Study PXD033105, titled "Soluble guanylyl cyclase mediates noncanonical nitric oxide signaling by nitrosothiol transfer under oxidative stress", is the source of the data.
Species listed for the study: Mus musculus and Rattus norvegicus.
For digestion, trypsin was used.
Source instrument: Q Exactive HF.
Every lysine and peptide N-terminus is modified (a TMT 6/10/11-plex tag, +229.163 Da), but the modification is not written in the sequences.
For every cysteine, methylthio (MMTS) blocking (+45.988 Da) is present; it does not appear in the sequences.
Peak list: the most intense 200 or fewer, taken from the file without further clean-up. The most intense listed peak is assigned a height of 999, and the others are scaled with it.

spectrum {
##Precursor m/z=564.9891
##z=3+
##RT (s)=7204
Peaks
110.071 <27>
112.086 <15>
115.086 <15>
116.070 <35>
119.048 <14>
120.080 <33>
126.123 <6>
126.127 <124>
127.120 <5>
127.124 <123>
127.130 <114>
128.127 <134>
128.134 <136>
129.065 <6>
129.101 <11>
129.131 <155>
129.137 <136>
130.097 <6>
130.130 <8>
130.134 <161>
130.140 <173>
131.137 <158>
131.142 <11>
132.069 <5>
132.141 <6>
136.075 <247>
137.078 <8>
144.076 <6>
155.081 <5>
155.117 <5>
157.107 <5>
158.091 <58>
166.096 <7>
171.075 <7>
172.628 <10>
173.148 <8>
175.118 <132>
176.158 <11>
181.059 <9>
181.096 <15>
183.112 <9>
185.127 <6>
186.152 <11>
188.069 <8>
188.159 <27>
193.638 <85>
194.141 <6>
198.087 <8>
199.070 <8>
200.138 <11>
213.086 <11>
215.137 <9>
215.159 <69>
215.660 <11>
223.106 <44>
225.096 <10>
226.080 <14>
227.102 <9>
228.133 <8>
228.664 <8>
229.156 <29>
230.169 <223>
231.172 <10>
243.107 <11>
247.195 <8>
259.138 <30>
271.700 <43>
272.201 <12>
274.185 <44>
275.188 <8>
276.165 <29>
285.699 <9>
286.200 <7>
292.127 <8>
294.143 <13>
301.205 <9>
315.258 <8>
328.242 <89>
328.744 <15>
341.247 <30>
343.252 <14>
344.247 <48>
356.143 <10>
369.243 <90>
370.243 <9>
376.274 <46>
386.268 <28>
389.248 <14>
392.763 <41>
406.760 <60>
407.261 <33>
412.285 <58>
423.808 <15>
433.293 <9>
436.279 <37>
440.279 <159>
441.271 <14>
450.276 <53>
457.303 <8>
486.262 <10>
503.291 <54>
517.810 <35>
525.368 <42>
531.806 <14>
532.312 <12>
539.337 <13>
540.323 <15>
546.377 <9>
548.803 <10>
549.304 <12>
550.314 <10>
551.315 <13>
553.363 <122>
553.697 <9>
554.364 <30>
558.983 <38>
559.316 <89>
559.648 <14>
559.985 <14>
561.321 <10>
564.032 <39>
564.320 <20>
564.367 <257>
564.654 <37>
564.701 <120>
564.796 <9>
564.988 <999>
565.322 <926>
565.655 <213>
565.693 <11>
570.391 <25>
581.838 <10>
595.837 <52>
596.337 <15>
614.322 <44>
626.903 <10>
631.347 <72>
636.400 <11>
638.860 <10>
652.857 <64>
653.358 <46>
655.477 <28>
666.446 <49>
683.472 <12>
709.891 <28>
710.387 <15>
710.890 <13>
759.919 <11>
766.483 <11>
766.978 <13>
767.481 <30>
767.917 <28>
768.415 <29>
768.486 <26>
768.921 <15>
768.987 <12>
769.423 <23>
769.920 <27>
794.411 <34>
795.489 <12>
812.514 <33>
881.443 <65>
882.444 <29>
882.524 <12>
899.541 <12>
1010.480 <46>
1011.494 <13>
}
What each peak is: 175.118 -> y1+, 276.165 -> y2+, 389.248 -> y3+, 503.291 -> y4+, 631.347 -> y5+, 794.411 -> y6+, 881.443 -> y7+, 1010.480 -> y8+, 386.268 -> b1+, 193.638 -> b1++, 457.303 -> b2+, 229.156 -> b2++, 570.391 -> b3+, 285.699 -> b3++, 683.472 -> b4+, 812.514 -> b5+, 406.760 -> b5++, 899.541 -> b6+, 450.276 -> b6++, 531.806 -> b7++, 595.837 -> b8++, 652.857 -> b9++, 759.919 -> b11++, 157.107 -> y1-H2O+, 158.091 -> y1-NH3+, 259.138 -> y2-NH3+, 486.262 -> y4-NH3+, 614.322 -> y5-NH3+, 440.279 -> b2-NH3+, 553.363 -> b3-NH3+, 666.446 -> b4-NH3+, 795.489 -> b5-NH3+, 882.524 -> b6-NH3+, 441.271 -> b6-H2O++, 655.477 -> a4+, 558.983 -> precursor-H2O+++, 559.316 -> precursor-NH3+++, 564.988 -> precursor+++, 185.127 -> internal AL, 200.138 -> internal NL-CO, 215.137 -> internal LT, 228.133 -> internal NL, 243.107 -> internal QN, 292.127 -> internal YQ, 112.086 -> imm(R-NH3), 136.075 -> imm(Y), 230.169 -> cleaved tag, 126.123 -> reporter ion, 126.127 -> reporter ion, 127.120 -> reporter ion, 127.124 -> reporter ion, 127.130 -> reporter ion, 128.127 -> reporter ion, 128.134 -> reporter ion, 129.131 -> reporter ion, 129.137 -> reporter ion, 130.130 -> reporter ion, 130.134 -> reporter ion, 130.140 -> reporter ion, 131.137 -> reporter ion, 131.142 -> reporter ion, 132.141 -> reporter ion M+1, 137.078 -> imm(Y) M+1, 194.141 -> b1++ M+1, 231.172 -> cleaved tag M+1, 407.261 -> b5++ M+1, 532.312 -> b7++ M+1, 554.364 -> b3-NH3+ M+1, 559.648 -> precursor-NH3+++ M+1, 559.985 -> precursor-NH3+++ M+2, 565.322 -> precursor+++ M+1, 565.655 -> precursor+++ M+2, 596.337 -> b8++ M+1, 653.358 -> b9++ M+1, 882.444 -> y7+ M+1
Assignment: RALIESYQNLTR (prob. 99%)
Mods: only the fixed ones
Elemental formula: C71[13C]4H126N21[15N]O22
Monoisotopic mass: 1691.9522 Da
Precursor mass error: -3.9 ppm
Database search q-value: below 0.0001
Order not shown by the fragments: none